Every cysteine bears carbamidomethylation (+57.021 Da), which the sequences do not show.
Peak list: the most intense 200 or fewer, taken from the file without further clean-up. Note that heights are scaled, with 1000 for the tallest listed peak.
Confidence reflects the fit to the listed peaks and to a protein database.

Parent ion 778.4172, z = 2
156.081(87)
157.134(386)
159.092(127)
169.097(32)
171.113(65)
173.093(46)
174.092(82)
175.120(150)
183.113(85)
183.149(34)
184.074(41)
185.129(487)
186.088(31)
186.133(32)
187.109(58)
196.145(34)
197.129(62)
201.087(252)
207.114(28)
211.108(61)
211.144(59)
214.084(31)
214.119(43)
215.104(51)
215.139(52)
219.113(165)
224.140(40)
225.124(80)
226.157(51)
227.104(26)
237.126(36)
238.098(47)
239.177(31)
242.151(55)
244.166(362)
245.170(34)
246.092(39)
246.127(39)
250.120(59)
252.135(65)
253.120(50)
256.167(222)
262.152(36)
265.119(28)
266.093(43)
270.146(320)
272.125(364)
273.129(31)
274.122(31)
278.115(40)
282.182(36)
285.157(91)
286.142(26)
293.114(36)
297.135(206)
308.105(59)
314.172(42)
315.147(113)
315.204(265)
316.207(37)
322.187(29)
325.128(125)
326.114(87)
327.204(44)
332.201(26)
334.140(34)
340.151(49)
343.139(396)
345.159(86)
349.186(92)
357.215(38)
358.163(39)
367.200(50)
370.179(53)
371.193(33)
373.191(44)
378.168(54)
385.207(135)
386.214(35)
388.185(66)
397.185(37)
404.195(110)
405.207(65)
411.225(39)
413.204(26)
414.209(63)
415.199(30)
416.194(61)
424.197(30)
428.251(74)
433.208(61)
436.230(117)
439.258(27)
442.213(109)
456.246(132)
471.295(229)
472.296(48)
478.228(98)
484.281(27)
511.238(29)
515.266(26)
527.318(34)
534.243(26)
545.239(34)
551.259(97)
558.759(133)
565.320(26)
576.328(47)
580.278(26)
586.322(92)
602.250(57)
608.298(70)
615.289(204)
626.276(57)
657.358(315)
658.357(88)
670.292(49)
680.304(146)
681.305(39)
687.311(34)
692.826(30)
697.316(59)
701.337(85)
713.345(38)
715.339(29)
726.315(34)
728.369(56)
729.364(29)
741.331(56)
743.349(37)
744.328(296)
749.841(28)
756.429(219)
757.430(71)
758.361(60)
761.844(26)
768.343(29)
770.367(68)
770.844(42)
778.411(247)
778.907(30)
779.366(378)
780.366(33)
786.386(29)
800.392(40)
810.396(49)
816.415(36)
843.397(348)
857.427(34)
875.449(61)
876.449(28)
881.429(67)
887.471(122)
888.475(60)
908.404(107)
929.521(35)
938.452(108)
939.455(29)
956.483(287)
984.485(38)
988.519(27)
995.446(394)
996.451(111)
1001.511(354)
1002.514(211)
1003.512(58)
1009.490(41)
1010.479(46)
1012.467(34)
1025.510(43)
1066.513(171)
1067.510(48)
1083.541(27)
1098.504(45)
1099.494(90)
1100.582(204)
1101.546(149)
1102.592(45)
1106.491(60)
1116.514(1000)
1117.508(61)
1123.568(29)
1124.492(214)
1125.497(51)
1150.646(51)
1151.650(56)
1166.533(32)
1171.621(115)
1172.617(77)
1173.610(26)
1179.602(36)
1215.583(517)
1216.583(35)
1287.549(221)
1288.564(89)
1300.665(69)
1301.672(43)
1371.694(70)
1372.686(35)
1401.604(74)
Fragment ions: 244.17: y2 +PK | 315.20: y3 +A | 471.30: y5 +GV | 586.32: y6 +N[+0.9840] | 657.36: y7 +A | 756.43: y8 +V | 887.47: y9 +M | 1001.51: y10 +N | 1100.58: y11 +V | 1171.62: y12 +A | 1300.67: y13 +E | 1371.69: y14 +A | 185.13: b2 +AL | 256.17: b3 +A | 385.21: b4 +E | 456.25: b5 +A | 800.39: b8 +VNM | 226.16: y2-H2O | 984.49: y10-NH3 | 367.20: b4-H2O | 157.13: a2 | 357.22: a4 | 428.25: a5 | 778.41: p++ | 272.13: internal AEA | 285.16: internal AVN | 286.14: internal VAN[+0.9840] | 314.17: internal LAE | 345.16: internal VNM | 371.19: internal AEAV | 186.13: b2 isotope | 245.17: y2 isotope | 273.13: internal AEA isotope | 316.21: y3 isotope | 386.21: b4 isotope | 472.30: y5 isotope | 658.36: y7 isotope | 757.43: y8 isotope | 778.91: p++ isotope | 888.48: y9 isotope | 1002.51: y10 isotope | 1003.51: y10 2nd isotope | 1172.62: y12 isotope | 1301.67: y13 isotope | 1372.69: y14 isotope
Putative peptide: ALAEAVNMVAN[+0.9840]GVAPK (highly likely, 90%)
PTMs: deamidation on N11 | Monoisotopic mass: 1554.8076 Da | Matched intensity: 31% | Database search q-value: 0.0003 | Neutral mass: 1554.820 Da

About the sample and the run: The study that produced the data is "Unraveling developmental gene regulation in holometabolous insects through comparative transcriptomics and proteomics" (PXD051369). This one is from Bombyx mori. Conditions of this sample: material: whole animal; time: pupa, day 3 post-pupation; stage: pupa. Protease: trypsin. Note that the data were acquired on Orbitrap Exploris 480 with HCD fragmentation.